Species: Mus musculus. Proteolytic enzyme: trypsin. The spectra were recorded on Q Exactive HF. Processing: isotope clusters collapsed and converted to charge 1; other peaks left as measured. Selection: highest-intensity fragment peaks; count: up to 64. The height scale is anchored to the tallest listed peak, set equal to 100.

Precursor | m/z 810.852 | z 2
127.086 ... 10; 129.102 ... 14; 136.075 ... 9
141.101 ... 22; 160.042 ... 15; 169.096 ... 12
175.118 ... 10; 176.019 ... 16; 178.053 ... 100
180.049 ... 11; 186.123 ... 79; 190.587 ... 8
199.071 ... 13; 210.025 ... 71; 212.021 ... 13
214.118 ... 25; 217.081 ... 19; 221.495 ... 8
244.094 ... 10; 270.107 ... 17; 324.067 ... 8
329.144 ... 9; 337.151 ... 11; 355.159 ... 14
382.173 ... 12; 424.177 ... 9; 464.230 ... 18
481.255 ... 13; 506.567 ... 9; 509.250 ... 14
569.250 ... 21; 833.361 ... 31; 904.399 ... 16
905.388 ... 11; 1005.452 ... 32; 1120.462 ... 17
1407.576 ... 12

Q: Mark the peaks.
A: 175.118 [y1 +R]; 569.250 [y4 +YC(cam)A]; 833.361 [y6 +TY]; 904.399 [y7 +A]; 1005.452 [y8 +T]; 1120.462 [y9 +D]; 1407.576 [y12 +DTA]; 214.118 [b2 +NV]; 329.144 [b3 +D]; 186.123 [a2]; 136.075 [immonium Y]

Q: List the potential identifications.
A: NVDTADTATYYC(cam)AR, probability 99%

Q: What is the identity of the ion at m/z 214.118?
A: m/z 214.118, ion b2, the first 2 residues (NV), charge 1+.